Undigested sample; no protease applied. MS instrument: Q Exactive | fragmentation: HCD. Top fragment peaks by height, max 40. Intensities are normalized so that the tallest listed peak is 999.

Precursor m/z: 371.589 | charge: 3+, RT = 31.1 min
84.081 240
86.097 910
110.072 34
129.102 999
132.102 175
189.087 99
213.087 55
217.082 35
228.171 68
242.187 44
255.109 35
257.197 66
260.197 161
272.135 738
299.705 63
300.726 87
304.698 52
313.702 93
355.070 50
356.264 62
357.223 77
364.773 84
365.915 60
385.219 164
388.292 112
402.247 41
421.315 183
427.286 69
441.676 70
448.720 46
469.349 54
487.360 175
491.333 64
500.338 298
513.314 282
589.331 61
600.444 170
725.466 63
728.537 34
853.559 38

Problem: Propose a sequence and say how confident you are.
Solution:
1. RDIKIVKKL: 0.99

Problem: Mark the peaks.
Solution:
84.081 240 imm(K-17)
86.097 910 imm(L/I)
110.072 34 ?
129.102 999 ?
132.102 175 y1
189.087 99 ?
213.087 55 ?
217.082 35 ?
228.171 68 internal VK
242.187 44 y2-18
255.109 35 b2-17
257.197 66 internal KK
260.197 161 y2
272.135 738 b2
299.705 63 ?
300.726 87 y5^2+
304.698 52 b5-18^2+
313.702 93 b5^2+
355.070 50 ?
356.264 62 internal VKK
357.223 77 a3
364.773 84 y6^2+
365.915 60 prec-17^3+
385.219 164 b3
388.292 112 y3
402.247 41 ?
421.315 183 y7^2+
427.286 69 b7^2+
441.676 70 ?
448.720 46 ?
469.349 54 y4-18
487.360 175 y4
491.333 64 b8^2+
500.338 298 ?
513.314 282 b4
589.331 61 ?
600.444 170 y5
725.466 63 b6
728.537 34 y6
853.559 38 b7

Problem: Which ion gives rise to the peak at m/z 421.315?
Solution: The peak at m/z 421.315 belongs to y7^2+, i.e. the last 7 residues (IKIVKKL), charge 2+.